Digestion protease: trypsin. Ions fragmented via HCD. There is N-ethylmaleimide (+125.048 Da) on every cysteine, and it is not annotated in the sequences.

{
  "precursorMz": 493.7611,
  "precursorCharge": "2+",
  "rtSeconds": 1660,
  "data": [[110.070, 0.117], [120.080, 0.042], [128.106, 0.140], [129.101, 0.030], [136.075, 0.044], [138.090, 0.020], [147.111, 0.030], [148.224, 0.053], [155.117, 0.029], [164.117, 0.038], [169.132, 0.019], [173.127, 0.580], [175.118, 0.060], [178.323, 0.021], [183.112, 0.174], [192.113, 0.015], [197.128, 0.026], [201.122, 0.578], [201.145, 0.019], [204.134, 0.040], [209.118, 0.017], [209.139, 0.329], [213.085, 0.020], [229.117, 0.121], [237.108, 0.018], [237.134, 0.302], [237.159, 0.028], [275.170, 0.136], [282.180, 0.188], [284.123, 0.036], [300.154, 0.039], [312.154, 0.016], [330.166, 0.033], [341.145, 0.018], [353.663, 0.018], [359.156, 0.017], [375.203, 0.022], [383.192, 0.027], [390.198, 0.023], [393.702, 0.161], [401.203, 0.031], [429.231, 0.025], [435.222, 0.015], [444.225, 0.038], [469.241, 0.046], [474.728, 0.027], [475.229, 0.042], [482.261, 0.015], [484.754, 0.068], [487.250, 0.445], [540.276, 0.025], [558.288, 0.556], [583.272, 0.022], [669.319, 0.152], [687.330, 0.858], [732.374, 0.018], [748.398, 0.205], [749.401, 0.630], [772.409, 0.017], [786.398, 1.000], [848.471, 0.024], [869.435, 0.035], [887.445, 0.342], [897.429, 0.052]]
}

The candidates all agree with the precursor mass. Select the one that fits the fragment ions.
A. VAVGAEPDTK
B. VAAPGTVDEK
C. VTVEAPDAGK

Option C. Count the b and y ions that match: 3 for A, 3 for B and 13 for C.

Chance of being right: 99%
Labelled peaks: 129.101 y1-H2O, 147.111 y1, 173.127 a2, 183.112 b2-H2O, 201.122 b2, 204.134 y2, 213.085 internal-PD, 229.117 internal-VE, 275.170 y3, 282.180 b3-H2O, 284.123 internal-APD, 300.154 internal-VEA, 312.154 internal-TVE-H2O, 330.166 internal-TVE, 341.145 internal-PDAG, 390.198 y4, 393.702 y8²⁺, 401.203 internal-TVEA, 429.231 b4, 435.222 y9-H2O²⁺, 444.225 y9²⁺, 469.241 y5-H2O, 482.261 b5-H2O, 484.754 precursor-H2O²⁺, 487.250 y5, 540.276 y6-H2O, 558.288 y6, 669.319 y7-H2O, 687.330 y7, 786.398 y8, 869.435 y9-H2O, 887.445 y9